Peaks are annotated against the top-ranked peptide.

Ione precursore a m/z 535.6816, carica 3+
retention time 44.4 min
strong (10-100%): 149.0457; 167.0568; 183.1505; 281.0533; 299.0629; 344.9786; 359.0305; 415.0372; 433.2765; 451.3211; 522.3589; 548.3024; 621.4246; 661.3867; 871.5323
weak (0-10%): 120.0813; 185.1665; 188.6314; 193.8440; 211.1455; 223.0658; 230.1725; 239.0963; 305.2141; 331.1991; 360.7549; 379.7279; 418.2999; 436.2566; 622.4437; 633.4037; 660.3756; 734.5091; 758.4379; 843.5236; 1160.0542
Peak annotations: {"451.3211": "y(1) +K(+304.21)", "522.3589": "y(2) +A", "621.4246": "y(3) +V", "734.5091": "y(4) +L", "433.2765": "b(1) +(+304.21)-Q", "548.3024": "b(2) +D", "661.3867": "b(3) +L", "758.4379": "b(4) +P", "871.5323": "b(5) +I", "843.5236": "a(5)", "183.1505": "internal-LP-28", "211.1455": "internal-LP", "305.2141": "cleaved tag"}
Ranked matches:
  (+304.21)-QDLPILVAK(+304.21) (prob. 99%)
Molecular formula: C62[13C]14H131N13[15N]4O19
Theoretical neutral mass: 1604.0158 Da
Explained intensity: 61%
Bond coverage: 8 of 8
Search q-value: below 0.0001
Taxon: Mus musculus
Order not shown by the fragments: none

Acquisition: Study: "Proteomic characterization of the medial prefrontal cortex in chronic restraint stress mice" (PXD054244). The biological source of the sample is Mus musculus. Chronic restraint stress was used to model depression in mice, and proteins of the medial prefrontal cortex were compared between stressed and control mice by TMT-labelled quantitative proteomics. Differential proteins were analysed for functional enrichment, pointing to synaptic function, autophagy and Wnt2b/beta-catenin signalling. Recorded for this sample: material: medial prefrontal cortex. Enzyme used for proteolysis: trypsin. The instrument in this experiment was Orbitrap Fusion Lumos.